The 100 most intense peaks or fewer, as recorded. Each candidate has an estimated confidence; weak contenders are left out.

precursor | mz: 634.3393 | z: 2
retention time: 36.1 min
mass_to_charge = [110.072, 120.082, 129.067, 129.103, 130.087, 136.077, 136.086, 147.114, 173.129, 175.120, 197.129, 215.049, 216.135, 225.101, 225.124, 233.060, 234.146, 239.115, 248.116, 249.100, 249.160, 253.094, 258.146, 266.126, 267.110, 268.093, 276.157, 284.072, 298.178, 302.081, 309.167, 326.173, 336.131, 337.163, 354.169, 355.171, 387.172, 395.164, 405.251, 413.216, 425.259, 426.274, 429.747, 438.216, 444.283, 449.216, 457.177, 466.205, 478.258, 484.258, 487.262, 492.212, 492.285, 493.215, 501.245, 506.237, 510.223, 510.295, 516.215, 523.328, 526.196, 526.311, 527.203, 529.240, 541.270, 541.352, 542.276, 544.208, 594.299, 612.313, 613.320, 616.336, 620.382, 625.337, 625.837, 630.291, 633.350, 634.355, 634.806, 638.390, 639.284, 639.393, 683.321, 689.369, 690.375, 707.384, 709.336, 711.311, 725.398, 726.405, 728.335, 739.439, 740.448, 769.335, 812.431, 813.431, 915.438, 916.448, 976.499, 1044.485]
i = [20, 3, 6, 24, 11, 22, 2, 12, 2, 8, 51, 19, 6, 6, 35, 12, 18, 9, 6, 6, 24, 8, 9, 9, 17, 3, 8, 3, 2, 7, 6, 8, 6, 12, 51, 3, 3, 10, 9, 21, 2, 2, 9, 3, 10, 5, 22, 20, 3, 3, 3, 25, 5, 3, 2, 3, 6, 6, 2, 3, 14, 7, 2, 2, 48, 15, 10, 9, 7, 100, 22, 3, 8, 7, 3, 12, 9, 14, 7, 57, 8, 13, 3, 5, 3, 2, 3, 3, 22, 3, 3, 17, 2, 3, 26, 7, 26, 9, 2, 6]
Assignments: 147.114: y1, 234.146: y2, 444.283: y4, 638.390: y6, 739.439: y7, 529.240: b4, 630.291: b5, 129.103: y1-H2O, 130.087: y1-NH3, 216.135: y2-H2O, 426.274: y4-H2O, 523.328: y5-H2O, 620.382: y6-H2O, 429.747: y8-H2O^2+, 487.262: y9-H2O^2+, 709.336: b6-H2O, 249.160: a2, 501.245: a4, 625.337: precursor-H2O^2+, 298.178: int. PLS, 405.251: int. PPPL, 492.285: int. PPPLS, 110.072: H immonium, 136.077: Y immonium, 625.837: precursor-H2O^2+ isotope, 639.393: y6 isotope, 740.448: y7 isotope
Suggested sequence: YIN[Deamidated]HTPPPLSK (confidence 99%)
Mods: deamidation on N3; Calculated monoisotopic mass: 1266.6608 Da; Error: +2.5 ppm; Cleavages seen: 5 of 10; From protein: THO complex subunit 2 (THOC2, Q8NI27); Residues: 1439-1449; Taxon: Homo sapiens; Residues whose order the peaks leave open: Y1-H4, P8-L9

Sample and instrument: Species of origin: Homo sapiens. The method of fragmentation was HCD.